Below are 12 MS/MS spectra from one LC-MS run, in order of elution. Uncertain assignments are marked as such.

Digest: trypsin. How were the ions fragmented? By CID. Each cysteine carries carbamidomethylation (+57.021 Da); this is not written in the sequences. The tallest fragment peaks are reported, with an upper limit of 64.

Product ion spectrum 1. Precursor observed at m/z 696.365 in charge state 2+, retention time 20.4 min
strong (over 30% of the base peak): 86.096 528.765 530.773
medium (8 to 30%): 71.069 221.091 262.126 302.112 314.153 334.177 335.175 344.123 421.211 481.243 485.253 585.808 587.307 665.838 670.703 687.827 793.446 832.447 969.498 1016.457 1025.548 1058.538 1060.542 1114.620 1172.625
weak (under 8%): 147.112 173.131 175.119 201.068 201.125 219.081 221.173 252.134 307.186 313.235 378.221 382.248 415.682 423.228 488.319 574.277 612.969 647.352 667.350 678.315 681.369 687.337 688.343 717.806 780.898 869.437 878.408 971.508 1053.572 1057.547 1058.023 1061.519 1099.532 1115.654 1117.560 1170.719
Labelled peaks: nothing assigned
Proposed sequence: no confident match

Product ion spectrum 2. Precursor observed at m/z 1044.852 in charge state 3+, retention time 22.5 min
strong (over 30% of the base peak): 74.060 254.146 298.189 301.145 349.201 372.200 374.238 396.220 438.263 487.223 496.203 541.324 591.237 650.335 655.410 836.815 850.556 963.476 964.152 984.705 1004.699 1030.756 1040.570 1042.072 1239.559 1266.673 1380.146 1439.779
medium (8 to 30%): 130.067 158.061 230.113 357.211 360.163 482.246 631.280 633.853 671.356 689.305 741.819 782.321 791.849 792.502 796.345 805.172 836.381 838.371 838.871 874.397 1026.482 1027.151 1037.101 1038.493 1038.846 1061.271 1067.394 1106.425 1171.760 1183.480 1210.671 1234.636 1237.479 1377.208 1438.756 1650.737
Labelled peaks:
m/z 74.060: y(1)++
m/z 374.238: y(3)
m/z 655.410: y(6)
m/z 1266.673: y(12)
m/z 633.853: y(12)++
m/z 1438.756: y(14)
m/z 963.476: y(26)+++
m/z 372.200: b(3)
m/z 487.223: b(4)
m/z 591.237: b(9)++
m/z 357.211: y(3)-NH3
m/z 541.324: y(5)-NH3
m/z 1234.636: y(23)-NH3++
m/z 782.321: b(13)-NH3++
m/z 838.371: b(14)-H2O++
m/z 838.871: b(14)-NH3++
m/z 874.397: b(15)-NH3++
m/z 1038.493: precursor-H2O+++
m/z 1038.846: precursor-NH3+++
m/z 230.113: int. ATG
Proposed sequence: WGKDCQDYQVATQIATGQFAAHPAIQVK picked at isotope +1 (prob. 60%)

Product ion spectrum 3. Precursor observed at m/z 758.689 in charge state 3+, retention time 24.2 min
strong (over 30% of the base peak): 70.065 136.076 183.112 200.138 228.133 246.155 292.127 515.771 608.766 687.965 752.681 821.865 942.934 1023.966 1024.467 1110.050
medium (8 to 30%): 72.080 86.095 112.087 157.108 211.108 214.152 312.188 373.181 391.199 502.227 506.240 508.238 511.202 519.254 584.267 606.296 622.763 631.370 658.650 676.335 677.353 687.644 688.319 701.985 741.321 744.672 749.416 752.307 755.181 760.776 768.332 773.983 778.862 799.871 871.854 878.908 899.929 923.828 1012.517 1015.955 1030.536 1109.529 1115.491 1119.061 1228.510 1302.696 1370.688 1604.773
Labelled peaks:
m/z 246.155: y(2)
m/z 506.240: y(4)
m/z 676.335: y(6)
m/z 1030.536: y(10)
m/z 515.771: y(10)++
m/z 821.865: y(15)++
m/z 1023.966: y(18)++
m/z 228.133: b(2)
m/z 391.199: b(3)
m/z 519.254: b(4)
m/z 157.108: y(1)-H2O
m/z 1012.517: y(10)-H2O
m/z 211.108: b(2)-NH3
m/z 373.181: b(3)-H2O
m/z 502.227: b(4)-NH3
m/z 200.138: a(2)
m/z 752.681: precursor-H2O+++
m/z 292.127: int. YQ
m/z 70.065: imm. P
m/z 72.080: imm. V
m/z 86.095: imm. L/I
m/z 112.087: imm. R-NH3
m/z 136.076: imm. Y
m/z 1024.467: y(18)++ iso1
Proposed sequence: QVYQISPFNEPTGVAVMEAR with a calcium ion in place of two protons (+37.947 Da) (unlocalised) (prob. 40%)

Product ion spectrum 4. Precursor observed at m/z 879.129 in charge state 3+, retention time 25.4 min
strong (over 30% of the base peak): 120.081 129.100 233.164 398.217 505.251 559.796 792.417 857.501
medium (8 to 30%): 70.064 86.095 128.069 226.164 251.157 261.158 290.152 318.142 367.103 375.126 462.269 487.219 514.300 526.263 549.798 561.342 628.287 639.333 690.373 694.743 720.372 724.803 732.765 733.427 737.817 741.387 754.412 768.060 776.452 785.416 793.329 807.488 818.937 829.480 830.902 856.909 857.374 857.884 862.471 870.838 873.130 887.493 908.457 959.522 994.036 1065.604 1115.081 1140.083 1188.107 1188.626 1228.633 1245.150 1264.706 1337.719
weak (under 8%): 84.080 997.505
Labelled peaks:
m/z 462.269: y(4)
m/z 561.342: y(5)
m/z 733.427: y(7)
m/z 862.471: y(8)
m/z 549.798: y(10)++
m/z 994.036: y(19)++
m/z 1188.107: y(23)++
m/z 792.417: y(23)+++
m/z 261.158: b(2)
m/z 720.372: b(7)
m/z 818.937: b(16)++
m/z 1245.150: b(24)++
m/z 233.164: a(2)
m/z 873.130: precursor-H2O+++
m/z 70.064: imm. P
m/z 84.080: imm. K-NH3
m/z 86.095: imm. L/I
m/z 120.081: imm. F
Proposed sequence: FLPGYAAGASELPLKVHETAVMALK with a sodium ion in place of a proton (+21.982 Da); the site is not settled (prob. 40%)

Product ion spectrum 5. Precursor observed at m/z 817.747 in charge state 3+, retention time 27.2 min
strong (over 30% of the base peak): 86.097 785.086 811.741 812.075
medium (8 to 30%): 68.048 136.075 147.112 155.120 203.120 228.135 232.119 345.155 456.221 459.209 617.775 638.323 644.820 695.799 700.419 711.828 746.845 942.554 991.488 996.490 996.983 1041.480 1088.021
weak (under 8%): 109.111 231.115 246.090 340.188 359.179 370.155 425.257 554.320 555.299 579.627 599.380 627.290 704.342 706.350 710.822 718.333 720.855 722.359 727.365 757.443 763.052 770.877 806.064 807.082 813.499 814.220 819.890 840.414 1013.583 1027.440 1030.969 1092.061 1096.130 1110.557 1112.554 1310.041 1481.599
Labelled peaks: nothing assigned
Proposed sequence: unidentified

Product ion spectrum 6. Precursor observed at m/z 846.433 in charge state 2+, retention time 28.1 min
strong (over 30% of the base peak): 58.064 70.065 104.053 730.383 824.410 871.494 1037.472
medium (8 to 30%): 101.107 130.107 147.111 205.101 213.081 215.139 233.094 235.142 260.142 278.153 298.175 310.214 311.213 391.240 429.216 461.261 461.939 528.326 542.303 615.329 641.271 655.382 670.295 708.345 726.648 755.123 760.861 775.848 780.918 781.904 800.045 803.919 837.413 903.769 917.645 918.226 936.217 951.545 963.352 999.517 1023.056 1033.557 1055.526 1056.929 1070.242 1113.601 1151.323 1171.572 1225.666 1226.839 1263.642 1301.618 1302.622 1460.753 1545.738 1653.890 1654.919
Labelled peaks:
m/z 147.111: y(1)
m/z 278.153: y(2)
m/z 391.240: y(3)
m/z 641.271: y(5)
m/z 1037.472: y(9)
m/z 1263.642: y(11)
m/z 730.383: y(13)++
m/z 780.918: y(14)++
m/z 233.094: b(2)
m/z 429.216: b(4)
m/z 542.303: b(5)
m/z 655.382: b(6)
m/z 1301.618: b(12)
m/z 1545.738: b(14)
m/z 260.142: y(2)-H2O
m/z 1033.557: b(10)-H2O
m/z 205.101: a(2)
m/z 837.413: precursor-H2O++
m/z 298.175: int. TPV
m/z 310.214: int. PVL
m/z 70.065: imm. P
m/z 101.107: imm. K
m/z 104.053: imm. M
m/z 1302.622: b(12) iso1
Proposed sequence: MTPVLLPEAVPDIMK, carrying a potassium ion in place of a proton (+37.956 Da) at an undetermined site (prob. 90%)

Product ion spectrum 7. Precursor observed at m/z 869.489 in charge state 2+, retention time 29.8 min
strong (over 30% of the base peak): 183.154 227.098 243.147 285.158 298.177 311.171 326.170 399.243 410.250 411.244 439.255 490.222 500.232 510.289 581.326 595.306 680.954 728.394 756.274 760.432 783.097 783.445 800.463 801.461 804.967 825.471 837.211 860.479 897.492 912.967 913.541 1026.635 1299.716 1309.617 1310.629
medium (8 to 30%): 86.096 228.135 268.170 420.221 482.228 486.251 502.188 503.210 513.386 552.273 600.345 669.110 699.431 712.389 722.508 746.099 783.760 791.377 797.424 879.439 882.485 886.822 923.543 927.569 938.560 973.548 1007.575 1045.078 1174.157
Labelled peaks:
m/z 760.432: y(7)
m/z 897.492: y(8)
m/z 1299.716: y(12)
m/z 804.967: y(15)++
m/z 326.170: b(3)
m/z 439.255: b(4)
m/z 510.289: b(5)
m/z 581.326: b(6)
m/z 728.394: b(7)
m/z 298.177: a(3)
m/z 860.479: precursor-H2O++
m/z 86.096: imm. L/I
Proposed sequence: [+27.9949]-TPVLAAFLHGISNNKK (prob. 90%)
Theoretical neutral mass: 1736.9574 Da
Matched intensity: 23%
Bonds covered: 8 of 15
Residues the ladder does not order: P2-V3, G10-K16

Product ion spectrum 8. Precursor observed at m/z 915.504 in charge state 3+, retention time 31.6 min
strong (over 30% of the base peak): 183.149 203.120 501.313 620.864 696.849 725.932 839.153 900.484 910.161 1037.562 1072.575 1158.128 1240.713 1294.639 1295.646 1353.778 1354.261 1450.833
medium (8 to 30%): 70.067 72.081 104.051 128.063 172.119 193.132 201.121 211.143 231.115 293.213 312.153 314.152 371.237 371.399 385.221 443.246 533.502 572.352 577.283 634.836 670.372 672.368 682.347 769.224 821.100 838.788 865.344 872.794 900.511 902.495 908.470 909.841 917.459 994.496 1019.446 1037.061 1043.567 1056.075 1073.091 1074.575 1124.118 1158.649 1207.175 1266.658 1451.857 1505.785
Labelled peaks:
m/z 501.313: y(4)
m/z 572.352: y(5)
m/z 1037.061: y(19)++
m/z 1072.575: y(20)++
m/z 1207.175: y(23)++
m/z 231.115: b(2)
m/z 672.368: b(7)
m/z 314.152: b(3)-H2O
m/z 203.120: a(2)
m/z 909.841: precursor-NH3+++
m/z 70.067: imm. P
m/z 72.081: imm. V
m/z 104.051: imm. M
Proposed sequence: MVTVGIASTSPVLPLPDVM[+15.9949]LLARPTK with a sodium ion in place of a proton (+21.982 Da); the site is not settled (prob. 40%)

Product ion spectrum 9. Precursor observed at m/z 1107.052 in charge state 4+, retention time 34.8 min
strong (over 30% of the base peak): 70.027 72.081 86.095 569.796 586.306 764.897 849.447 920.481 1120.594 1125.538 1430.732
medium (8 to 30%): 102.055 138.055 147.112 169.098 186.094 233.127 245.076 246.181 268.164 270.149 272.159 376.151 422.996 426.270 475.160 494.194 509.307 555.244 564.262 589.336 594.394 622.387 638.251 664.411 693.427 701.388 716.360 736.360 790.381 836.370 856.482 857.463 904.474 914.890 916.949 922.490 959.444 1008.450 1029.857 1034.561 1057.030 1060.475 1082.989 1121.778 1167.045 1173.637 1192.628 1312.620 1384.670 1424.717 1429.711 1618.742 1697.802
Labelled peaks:
m/z 147.112: y(1)
m/z 246.181: y(2)
m/z 736.360: y(6)
m/z 849.447: y(7)
m/z 920.481: y(8)
m/z 1120.594: y(10)
m/z 268.164: b(3)
m/z 509.307: b(6)
m/z 622.387: b(7)
m/z 693.427: b(8)
m/z 856.482: b(9)
m/z 1429.711: b(14)
m/z 594.394: a(7)
m/z 272.159: int. ASI
m/z 72.081: imm. V
m/z 86.095: imm. L/I
m/z 102.055: imm. E
Proposed sequence: GPLAGILAYTEDEVVSTDFLGDPHSSIFDANASIALNDNFVK picked at isotope +2 (prob. 90%)
Theoretical neutral mass: 4422.1543 Da
Matched intensity: 33%
Bonds covered: 12 of 41
Residues the ladder does not order: G1-L3, A4-I6, T10-V14, V15-A32, S33-I34, N37-F40

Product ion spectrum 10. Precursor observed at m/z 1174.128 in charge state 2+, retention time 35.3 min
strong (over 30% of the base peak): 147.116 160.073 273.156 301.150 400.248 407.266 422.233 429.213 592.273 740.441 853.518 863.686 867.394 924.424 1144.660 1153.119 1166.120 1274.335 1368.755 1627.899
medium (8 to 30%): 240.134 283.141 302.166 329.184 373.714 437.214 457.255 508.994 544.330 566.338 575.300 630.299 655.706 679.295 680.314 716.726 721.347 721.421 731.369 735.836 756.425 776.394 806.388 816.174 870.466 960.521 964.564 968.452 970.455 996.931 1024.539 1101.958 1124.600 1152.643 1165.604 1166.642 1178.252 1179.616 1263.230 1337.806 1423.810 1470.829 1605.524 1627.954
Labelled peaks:
m/z 407.266: y(3)
m/z 544.330: y(4)
m/z 740.441: y(6)
m/z 853.518: y(7)
m/z 1423.810: y(12)
m/z 1627.899: y(14)
m/z 301.150: b(3)
m/z 429.213: b(4)
m/z 592.273: b(5)
m/z 867.394: b(7)
m/z 924.424: b(8)
m/z 964.564: y(8)-NH3
m/z 283.141: b(3)-H2O
m/z 160.073: a(2)
m/z 273.156: a(3)
m/z 1165.604: precursor-NH3++
m/z 329.184: int. SLQ
Proposed sequence: [+43.0058]-GSLQYQFGSELLQLPVHLFK (prob. 85%)
Theoretical neutral mass: 2346.2372 Da
Matched intensity: 38%
Bonds covered: 10 of 19
Residues the ladder does not order: G1-L3, S9-Q13, P15-V16, L18-K20

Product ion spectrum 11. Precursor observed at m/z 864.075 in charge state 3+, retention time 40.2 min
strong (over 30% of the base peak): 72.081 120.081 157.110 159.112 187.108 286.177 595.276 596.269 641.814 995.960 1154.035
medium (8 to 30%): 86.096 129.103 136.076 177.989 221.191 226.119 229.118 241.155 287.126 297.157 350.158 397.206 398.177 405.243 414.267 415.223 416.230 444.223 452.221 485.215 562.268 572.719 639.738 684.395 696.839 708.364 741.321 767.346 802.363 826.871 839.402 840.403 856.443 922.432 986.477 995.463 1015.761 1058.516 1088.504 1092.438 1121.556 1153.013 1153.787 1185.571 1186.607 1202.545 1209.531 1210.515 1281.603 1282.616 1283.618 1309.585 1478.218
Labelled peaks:
m/z 595.276: y(5)
m/z 708.364: y(6)
m/z 839.402: y(7)
m/z 986.477: y(8)
m/z 1185.571: y(11)
m/z 1282.616: y(12)
m/z 641.814: y(12)++
m/z 840.403: y(15)++
m/z 995.463: y(17)++
m/z 1088.504: y(18)++
m/z 1153.013: y(19)++
m/z 1202.545: y(20)++
m/z 187.108: b(2)
m/z 286.177: b(3)
m/z 415.223: b(4)
m/z 1209.531: b(9)
m/z 157.110: y(1)-H2O
m/z 397.206: b(4)-H2O
m/z 159.112: a(2)
m/z 226.119: int. PGA
m/z 229.118: int. VE
m/z 297.157: int. PGAA
m/z 444.223: int. PGAAF
m/z 562.268: int. VEWF
m/z 72.081: imm. V
m/z 86.096: imm. L/I
m/z 120.081: imm. F
m/z 136.076: imm. Y
m/z 1283.618: y(12) iso1
Proposed sequence: SVVEWFYEFVPGAAFMLGFSER plus a sodium ion in place of a proton (+21.982 Da), site not determined (prob. 90%)

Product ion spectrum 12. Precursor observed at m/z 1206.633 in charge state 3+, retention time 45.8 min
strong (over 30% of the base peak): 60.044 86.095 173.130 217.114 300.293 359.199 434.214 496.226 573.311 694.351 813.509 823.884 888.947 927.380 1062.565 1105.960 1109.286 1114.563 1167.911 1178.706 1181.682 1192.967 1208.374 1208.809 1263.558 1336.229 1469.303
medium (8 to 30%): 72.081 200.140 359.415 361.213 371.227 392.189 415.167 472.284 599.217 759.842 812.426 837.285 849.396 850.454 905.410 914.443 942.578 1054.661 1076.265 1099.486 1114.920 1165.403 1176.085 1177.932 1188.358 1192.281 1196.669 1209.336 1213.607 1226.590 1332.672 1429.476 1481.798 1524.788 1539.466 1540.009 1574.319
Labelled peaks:
m/z 359.199: y(3)
m/z 472.284: y(4)
m/z 1054.661: y(9)
m/z 1062.565: y(18)++
m/z 1469.303: y(26)++
m/z 392.189: b(3)
m/z 1196.669: y(21)-NH3++
m/z 60.044: imm. S
m/z 72.081: imm. V
m/z 86.095: imm. L/I
Proposed sequence: YLDMGTTQVSLATIESILMMTLELEKLVLPSR and a sodium ion in place of a proton (+21.982 Da), position not fixed by the fragments (prob. 40%)